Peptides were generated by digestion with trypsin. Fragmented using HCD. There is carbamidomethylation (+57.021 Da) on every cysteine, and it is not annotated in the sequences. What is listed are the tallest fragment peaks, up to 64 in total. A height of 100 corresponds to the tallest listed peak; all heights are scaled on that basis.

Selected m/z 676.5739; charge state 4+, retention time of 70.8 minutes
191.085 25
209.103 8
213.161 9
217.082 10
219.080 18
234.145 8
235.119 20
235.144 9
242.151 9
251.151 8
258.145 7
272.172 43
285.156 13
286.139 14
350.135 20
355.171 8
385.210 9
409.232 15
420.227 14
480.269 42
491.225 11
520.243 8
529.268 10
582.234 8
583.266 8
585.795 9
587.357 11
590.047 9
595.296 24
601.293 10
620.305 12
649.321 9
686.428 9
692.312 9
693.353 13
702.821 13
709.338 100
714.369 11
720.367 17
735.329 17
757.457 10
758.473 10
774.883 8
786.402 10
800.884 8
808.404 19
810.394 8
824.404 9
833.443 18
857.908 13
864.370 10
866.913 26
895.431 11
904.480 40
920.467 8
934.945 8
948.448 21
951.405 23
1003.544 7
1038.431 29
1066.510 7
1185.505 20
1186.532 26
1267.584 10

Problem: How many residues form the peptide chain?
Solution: It has 23 residues.

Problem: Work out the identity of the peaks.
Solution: 191.09 [a2] | 209.10 [AH internal] | 219.08 [b2] | 235.12 [PH internal] | 242.15 [QI internal] | 251.15 [HI internal] | 272.17 [y2] | 355.17 [y6(2+)] | 409.23 [y3] | 480.27 [y4] | 491.23 [NYVN internal] | 582.23 [b5] | 595.30 [y5] | 692.31 [y6-NH3] | 702.82 [b12(2+)] | 709.34 [y6] | 800.88 [b14-H2O(2+)] | 808.40 [y7] | 857.91 [b15-H2O(2+)] | 866.91 [b15(2+)] | 948.45 [b16(2+)] | 1267.58 [b11]

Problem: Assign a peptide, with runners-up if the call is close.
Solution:
  SMEPHIEQIMAHITNYVNDAHPR: 99%

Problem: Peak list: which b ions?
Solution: b2, b5, b11, b12, b15 and b16.

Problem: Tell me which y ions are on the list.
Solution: y2, y3, y4, y5, y6 and y7.

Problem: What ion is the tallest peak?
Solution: That's y6 at m/z 709.338, in other words the last 6 residues (NDAHPR), charge 1+.

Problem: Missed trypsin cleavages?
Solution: Missed cleavages: none.